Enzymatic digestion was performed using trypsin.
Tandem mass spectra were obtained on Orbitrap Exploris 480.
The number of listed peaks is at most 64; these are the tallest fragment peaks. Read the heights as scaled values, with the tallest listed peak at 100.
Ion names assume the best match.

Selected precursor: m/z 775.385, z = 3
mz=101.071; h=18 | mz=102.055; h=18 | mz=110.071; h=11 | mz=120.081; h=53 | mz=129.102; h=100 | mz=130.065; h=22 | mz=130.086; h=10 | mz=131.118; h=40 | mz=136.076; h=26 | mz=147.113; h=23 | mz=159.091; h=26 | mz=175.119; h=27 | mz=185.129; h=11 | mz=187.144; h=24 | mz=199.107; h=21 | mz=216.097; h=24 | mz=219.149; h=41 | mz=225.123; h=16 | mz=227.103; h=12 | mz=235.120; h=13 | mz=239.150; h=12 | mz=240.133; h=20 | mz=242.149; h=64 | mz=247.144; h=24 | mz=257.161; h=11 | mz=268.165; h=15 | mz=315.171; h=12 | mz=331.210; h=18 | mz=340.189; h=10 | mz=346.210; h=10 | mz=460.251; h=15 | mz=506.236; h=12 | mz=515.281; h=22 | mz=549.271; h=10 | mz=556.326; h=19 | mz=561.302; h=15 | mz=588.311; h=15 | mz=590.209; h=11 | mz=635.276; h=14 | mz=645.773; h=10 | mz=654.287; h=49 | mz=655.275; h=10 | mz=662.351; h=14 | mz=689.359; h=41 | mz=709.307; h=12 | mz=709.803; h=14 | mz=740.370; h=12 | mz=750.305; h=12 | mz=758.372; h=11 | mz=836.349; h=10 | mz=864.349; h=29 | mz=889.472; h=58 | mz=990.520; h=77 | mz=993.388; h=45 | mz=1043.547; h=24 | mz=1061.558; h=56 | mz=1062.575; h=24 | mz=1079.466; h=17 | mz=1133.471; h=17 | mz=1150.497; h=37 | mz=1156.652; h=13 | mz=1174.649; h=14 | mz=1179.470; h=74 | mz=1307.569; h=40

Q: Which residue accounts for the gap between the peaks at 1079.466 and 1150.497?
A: The match is alanine (A): gap 71.031, residue mass 71.037.

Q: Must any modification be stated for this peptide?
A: The answer is yes: carbamidomethylation on C6.

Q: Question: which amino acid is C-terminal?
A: That is arginine (R).

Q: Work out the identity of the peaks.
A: 175.119 -> y1, 331.210 -> y3, 460.251 -> y4, 588.311 -> y5, 689.359 -> y6, 889.472 -> y8, 990.520 -> y9, 1061.558 -> y10, 1174.649 -> y11, 247.144 -> b2, 561.302 -> b5, 1079.466 -> b9, 1150.497 -> b10, 257.161 -> y2-17, 758.372 -> y7-18, 1043.547 -> y10-18, 1133.471 -> b10-17, 219.149 -> a2, 242.149 -> internal-GAL, 101.071 -> imm(Q), 102.055 -> imm(E), 120.081 -> imm(F), 159.091 -> imm(W)

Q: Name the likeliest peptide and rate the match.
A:
1. FVTNVC(+57.02)DWGALATISTQEGVR, almost certain, 99%

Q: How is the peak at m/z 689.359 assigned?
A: The peak at m/z 689.359 is y6: the last 6 residues (TQEGVR), charge 1+.